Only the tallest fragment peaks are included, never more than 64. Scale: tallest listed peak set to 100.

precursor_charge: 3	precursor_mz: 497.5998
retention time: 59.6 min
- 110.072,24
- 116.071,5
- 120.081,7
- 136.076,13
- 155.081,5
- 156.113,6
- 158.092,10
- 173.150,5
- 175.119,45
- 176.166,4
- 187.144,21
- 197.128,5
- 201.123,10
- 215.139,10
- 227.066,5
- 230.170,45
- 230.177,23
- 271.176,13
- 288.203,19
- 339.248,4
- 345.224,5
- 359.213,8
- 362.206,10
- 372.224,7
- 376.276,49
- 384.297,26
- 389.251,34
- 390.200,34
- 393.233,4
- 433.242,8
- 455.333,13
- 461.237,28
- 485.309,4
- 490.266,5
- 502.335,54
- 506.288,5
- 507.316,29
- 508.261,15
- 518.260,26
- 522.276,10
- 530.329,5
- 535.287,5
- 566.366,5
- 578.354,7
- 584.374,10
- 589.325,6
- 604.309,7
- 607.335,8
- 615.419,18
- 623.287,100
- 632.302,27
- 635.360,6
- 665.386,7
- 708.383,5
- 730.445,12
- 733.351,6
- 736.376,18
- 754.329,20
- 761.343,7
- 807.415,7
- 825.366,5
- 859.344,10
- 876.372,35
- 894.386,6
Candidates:
  [+229.1629]-C[+57.0215]AGNEDIITLR	confident
Calculated monoisotopic mass: 1489.7762 Da; Observed mass: 1489.778 Da; Order not fixed by the main ion series: none
Marked peaks: y1-17 = 158.092, y1 = 175.119, int IT-28 = 187.144, int IT-18 = 197.128, int IT = 215.139, whole tag = 230.170, y2-17 = 271.176, y2 = 288.203, a1 = 362.206, y3-17 = 372.224, y3 = 389.251, b1 = 390.200, a2 = 433.242, b2 = 461.237, y4-17 = 485.309, a3 = 490.266, y4 = 502.335, b3 = 518.260, a4 = 604.309, y5 = 615.419, b4 = 632.302, y6 = 730.445, a5 = 733.351, b5 = 761.343, b6-17 = 859.344, b6 = 876.372
Apparently also in the isolation window: [+229.1629]-YDDMASAMK[+229.1629]/3 at m/z 497.25, with y1 = 376.276, y2 = 507.316, b2 = 508.261, y3 = 578.354, b3 = 623.287, y4 = 665.386, b4 = 754.329, b5 = 825.366

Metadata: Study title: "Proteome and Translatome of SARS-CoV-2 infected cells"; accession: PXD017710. The biological source of the sample is Homo sapiens. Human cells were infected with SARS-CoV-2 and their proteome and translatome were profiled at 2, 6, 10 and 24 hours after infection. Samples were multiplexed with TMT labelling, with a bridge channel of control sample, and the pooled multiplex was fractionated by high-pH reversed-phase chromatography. Protease used: trypsin. Tandem mass spectra were obtained on Q Exactive HF by means of HCD fragmentation.